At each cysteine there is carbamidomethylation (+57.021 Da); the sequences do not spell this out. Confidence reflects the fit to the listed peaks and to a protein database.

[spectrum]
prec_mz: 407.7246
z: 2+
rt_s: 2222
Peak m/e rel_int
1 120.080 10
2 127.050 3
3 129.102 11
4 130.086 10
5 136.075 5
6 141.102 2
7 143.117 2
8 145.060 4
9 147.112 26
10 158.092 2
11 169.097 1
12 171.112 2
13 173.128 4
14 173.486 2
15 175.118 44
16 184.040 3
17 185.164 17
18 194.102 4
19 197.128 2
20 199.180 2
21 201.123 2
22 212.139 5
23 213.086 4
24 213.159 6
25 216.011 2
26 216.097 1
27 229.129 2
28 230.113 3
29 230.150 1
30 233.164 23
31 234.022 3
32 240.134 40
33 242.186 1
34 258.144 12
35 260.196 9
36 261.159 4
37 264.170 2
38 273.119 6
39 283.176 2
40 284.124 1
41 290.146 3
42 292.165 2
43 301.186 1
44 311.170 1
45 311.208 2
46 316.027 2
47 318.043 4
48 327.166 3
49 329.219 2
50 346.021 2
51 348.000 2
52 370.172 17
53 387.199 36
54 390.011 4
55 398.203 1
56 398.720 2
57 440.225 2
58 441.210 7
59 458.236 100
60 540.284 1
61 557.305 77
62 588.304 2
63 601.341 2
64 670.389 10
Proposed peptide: GSLVAPDR, 99%
Mods: none
Chemical formula: C34H59N11O12
Precursor mass error: +0.2 ppm
Matched intensity: 72%
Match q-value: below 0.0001
Protein: Alanine--tRNA ligase, cytoplasmic (Aars1, Q8BGQ7)
Species: Mus musculus
Residues the ladder does not order: G1-S2
Ions assigned: 175.118 (y(1)), 290.146 (y(2)), 387.199 (y(3)), 458.236 (y(4)), 557.305 (y(5)), 670.389 (y(6)), 145.060 (b(2)), 258.144 (b(3)), 158.092 (y(1)-NH3), 273.119 (y(2)-NH3), 370.172 (y(3)-NH3), 440.225 (y(4)-H2O), 441.210 (y(4)-NH3), 127.050 (b(2)-H2O), 240.134 (b(3)-H2O), 230.150 (a(3)), 398.720 (p-H2O++), 141.102 (int AP-CO), 143.117 (int VA-CO), 169.097 (int AP), 171.112 (int VA), 173.128 (int SL-CO), 185.164 (int LV-CO), 201.123 (int SL), 213.086 (int PD), 213.159 (int LV), 284.124 (int APD)

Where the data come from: Taxonomy: Mus musculus. Digestion protease: trypsin. Fragment spectra were generated by HCD and measured on Orbitrap Fusion Lumos.